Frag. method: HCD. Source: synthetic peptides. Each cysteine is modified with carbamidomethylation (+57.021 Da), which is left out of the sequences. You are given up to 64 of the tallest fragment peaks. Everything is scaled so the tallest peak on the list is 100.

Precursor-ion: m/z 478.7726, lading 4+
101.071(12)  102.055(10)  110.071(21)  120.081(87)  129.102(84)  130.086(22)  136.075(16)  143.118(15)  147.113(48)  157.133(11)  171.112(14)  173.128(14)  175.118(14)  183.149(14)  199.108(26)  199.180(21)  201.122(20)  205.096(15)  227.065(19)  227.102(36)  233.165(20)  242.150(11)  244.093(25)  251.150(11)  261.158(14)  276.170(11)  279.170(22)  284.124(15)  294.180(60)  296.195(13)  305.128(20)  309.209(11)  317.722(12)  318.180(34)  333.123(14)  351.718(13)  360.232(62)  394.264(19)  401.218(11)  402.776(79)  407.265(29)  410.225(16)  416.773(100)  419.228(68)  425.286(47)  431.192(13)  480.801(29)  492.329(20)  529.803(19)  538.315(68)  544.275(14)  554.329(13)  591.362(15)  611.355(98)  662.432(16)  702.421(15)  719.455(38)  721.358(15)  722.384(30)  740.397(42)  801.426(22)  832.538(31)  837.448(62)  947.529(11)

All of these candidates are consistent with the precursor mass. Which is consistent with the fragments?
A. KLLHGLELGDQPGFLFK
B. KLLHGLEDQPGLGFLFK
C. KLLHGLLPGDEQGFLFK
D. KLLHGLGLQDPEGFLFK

D; KLLHGLGLQDPEGFLFK. The matched b and y ions number 7 for A, 7 for B, 7 for C and 16 for D.

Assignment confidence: high
Fragment matches:
147.113: y_1
294.180: y_2
407.265: y_3
554.329: y_4
611.355: y_5
740.397: y_6
837.448: y_7
419.228: y_7^2
492.329: b_4
662.432: b_6
719.455: b_7
360.232: b_7^2
832.538: b_8
416.773: b_8^2
480.801: b_9^2
538.315: b_10^2
129.102: y_1-H2O
130.086: y_1-NH3
276.170: y_2-H2O
722.384: y_6-H2O
410.225: y_7-H2O^2
351.718: b_7-NH3^2
529.803: b_10-NH3^2
143.118: internal GL-CO
171.112: internal GL
199.108: internal PE-CO
205.096: internal GF
227.102: internal PE
233.165: internal FL-CO
242.150: internal LQ
244.093: internal QD
251.150: internal LH
261.158: internal FL
284.124: internal PEG
318.180: internal GFL
431.192: internal PEGF
544.275: internal PEGFL
101.071: Q immonium
102.055: E immonium
110.071: H immonium
120.081: F immonium